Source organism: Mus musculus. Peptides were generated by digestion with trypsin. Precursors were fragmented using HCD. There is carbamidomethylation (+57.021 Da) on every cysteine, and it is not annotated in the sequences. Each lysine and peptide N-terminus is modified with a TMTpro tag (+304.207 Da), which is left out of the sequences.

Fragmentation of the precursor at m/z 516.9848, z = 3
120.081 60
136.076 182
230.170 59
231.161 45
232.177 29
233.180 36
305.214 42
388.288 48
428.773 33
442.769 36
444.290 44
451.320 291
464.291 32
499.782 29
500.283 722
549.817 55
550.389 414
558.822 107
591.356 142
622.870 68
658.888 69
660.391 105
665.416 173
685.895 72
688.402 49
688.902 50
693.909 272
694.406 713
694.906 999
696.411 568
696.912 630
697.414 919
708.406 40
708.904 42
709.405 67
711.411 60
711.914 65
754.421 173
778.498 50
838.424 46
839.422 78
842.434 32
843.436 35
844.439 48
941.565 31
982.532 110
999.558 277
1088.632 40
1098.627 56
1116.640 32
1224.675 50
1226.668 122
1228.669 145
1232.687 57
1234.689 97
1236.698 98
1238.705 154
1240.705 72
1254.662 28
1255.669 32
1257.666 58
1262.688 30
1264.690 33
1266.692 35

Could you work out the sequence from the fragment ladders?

The precursor is at m/z 516.9848, its charge is 3+, and its neutral mass is 1547.933 Da.

y ladder, starting at 19.018 for water plus a proton, read from the C-terminus:
y1 451.320: +432.302 = K(+304.21)
y2 550.389: +99.069 = V
y3 665.416: +115.027 = D
y4 778.498: +113.082 = L/I
y5 941.565: +163.067 = Y
y6 1088.632: +147.067 = F
Between the last y ion and the whole peptide (MH+): 460.31 = R with the terminal +304.21

From the N-terminus, the b series, with one proton (1.007) as its origin:
b? 999.558: +998.551 = a gap of unknown composition
b? 1098.627: +99.069 = V
Subtract the last b ion from the whole peptide (MH+, less water): 432.30 = K(+304.21)

Peptide match RFYLDVK; calc. mass 1547.932 Da. Telling L from I takes more than these masses.

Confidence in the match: 99%
Ion assignments: 500.283 (b5++), 550.389 (y2), 451.320 (y1), 999.558 (b5), 136.076 (immonium Y), 754.421 (b3-NH3), 665.416 (y3), 591.356 (b2-NH3), 982.532 (b5-NH3), 120.081 (immonium F), 1098.627 (b6), 549.817 (b6++), 778.498 (y4), 231.161 (b1++), 305.214 (whole tag), 1088.632 (y6), 442.769 (b4++), 941.565 (y5)